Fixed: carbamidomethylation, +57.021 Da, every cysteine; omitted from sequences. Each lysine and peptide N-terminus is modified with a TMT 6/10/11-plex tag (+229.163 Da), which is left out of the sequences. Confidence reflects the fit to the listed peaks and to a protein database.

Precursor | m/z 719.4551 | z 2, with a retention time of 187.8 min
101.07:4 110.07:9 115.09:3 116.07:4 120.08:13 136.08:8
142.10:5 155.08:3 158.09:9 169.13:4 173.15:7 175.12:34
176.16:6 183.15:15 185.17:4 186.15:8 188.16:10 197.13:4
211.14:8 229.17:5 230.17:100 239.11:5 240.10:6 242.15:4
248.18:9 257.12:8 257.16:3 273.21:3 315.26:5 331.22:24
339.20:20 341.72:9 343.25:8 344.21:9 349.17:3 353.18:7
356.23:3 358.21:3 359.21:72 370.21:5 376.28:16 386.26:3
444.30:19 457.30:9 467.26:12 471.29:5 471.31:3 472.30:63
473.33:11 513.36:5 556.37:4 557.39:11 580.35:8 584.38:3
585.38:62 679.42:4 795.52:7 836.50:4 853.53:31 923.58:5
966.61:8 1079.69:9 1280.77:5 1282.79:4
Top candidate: ELIPIQQLVR
Certainty: high, 99%
Runners-up: none
PTMs: only the fixed ones
Precursor mass error: +2.7 ppm
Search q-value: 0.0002
Organism: Emiliania huxleyi
Measured neutral mass: 1436.896 Da
Order not fixed by the main ion series: P4-I5, Q7-V9
Annotation: [(230.17, "cleaved tag"), (359.21, "b1"), (472.30, "b2"), (585.38, "b3"), (175.12, "y1"), (853.53, "y7"), (331.22, "a1"), (339.20, "internal PIQ"), (444.30, "a2"), (183.15, "internal IP-CO"), (467.26, "internal PIQQ"), (557.39, "a3"), (1079.69, "y9"), (158.09, "y1-NH3"), (580.35, "internal PIQQL"), (966.61, "y8"), (257.12, "internal QQ"), (211.14, "internal IP"), (795.52, "b5"), (923.58, "b6"), (370.21, "internal IQQ"), (101.07, "immonium Q"), (679.42, "internal PIQQLV"), (242.15, "internal IQ"), (836.50, "y7-NH3"), (257.16, "y2-NH3")]

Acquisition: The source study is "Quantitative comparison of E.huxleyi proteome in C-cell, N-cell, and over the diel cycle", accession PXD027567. The sample derives from Emiliania huxleyi. Digestion protease: trypsin. Recorded with HCD fragmentation (instrument: Q Exactive HF).